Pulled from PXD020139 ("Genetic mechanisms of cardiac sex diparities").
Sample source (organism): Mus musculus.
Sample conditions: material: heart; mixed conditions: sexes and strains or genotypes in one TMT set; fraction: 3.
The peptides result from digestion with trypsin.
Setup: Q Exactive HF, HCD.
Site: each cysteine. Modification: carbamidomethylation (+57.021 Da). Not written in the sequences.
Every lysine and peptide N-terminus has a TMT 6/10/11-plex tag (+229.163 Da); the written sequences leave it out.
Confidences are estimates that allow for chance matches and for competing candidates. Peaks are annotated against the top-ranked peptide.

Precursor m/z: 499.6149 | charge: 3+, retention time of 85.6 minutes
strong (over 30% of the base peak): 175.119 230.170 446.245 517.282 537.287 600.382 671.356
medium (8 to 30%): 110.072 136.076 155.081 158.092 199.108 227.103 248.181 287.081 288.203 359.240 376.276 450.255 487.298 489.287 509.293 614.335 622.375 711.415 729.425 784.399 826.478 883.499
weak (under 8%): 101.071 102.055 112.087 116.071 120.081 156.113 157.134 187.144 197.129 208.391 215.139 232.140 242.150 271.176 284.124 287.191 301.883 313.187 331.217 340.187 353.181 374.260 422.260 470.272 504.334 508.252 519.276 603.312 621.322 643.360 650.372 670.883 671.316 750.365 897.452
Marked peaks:
101.071 → immonium Q
102.055 → immonium E
112.087 → immonium R-17
155.081 → int. PG
158.092 → y1-17
175.119 → y1
199.108 → int. PE-28
227.103 → int. PE
230.170 → intact tag
242.150 → int. LQ
271.176 → y2-17
284.124 → int. DAP
288.203 → y2
313.187 → int. LQA
331.217 → b1
340.187 → int. PEL
359.240 → y3
446.245 → b2
470.272 → y4-17
487.298 → y4
489.287 → a3
517.282 → b3
600.382 → y5
614.335 → b4
643.360 → a5
671.356 → b5
711.415 → y6-18
729.425 → y6
826.478 → y7
883.499 → y8
897.452 → b7
Match: TDAPGPELQALR [firm, 99%]
Modified residues: only the fixed ones
Formula: C62[13C]4H110N17[15N]O21
Precursor mass error: +2.1 ppm
Matched intensity: 70%
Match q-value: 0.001
Protein match: Nuclear mitotic apparatus protein 1 (Numa1, E9Q7G0)
Protein positions: 1111-1122
Taxon: Mus musculus
Measured neutral mass: 1495.823 Da
Order taken from the database: none